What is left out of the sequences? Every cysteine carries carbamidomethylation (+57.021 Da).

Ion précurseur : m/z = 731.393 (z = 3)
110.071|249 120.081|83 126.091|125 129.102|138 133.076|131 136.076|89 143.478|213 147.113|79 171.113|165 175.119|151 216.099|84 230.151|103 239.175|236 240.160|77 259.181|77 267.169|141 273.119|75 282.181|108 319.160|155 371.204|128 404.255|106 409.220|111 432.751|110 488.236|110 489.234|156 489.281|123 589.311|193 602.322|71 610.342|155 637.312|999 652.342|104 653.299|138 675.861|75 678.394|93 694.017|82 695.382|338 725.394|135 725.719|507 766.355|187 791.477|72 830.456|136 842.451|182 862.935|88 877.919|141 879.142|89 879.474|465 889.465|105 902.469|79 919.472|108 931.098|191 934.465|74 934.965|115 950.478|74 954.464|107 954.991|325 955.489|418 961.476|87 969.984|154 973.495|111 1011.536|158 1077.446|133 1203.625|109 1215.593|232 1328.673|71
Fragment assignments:
  147.113 y1
  371.204 y3
  695.382 y6
  842.451 y7
  973.495 y8
  1215.593 y10
  1328.673 y11
  862.935 y15 2+
  919.472 y16 2+
  954.991 y17 2+
  1011.536 y18 2+
  171.113 b1
  432.751 b8 2+
  610.342 b11 2+
  675.861 b12 2+
  129.102 y1-H2O
  955.489 y8-H2O
  267.169 b2-NH3
  725.394 prec-H2O 3+
  725.719 prec-NH3 3+
  409.220 int(ASHI)
  110.071 imm(H)
  120.081 imm(F)
Top hit: (+42.01)-KLALTASHINQMFPNIHSK
Estimated probability: 80%
Competing matches: K(+42.01)LALTASHINQMFPNIHSK, probability 10%
Positional isomers that this scan does not fully resolve.
Protein match: Condensin complex subunit dpy-26 (dpy-26, G5EGE9)
Protein's organism: Caenorhabditis elegans
Precursor neutral mass: 2191.157 Da

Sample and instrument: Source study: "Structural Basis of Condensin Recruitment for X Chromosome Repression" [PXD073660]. Taxonomy: Caenorhabditis elegans. Experimental condition: treatment: BS3 cross-linking; dose: 0.5 mM BS3; extract: in-gel trypsin digest of cross-linked bands. Proteolysis was carried out with trypsin. Data were collected on Orbitrap Ascend.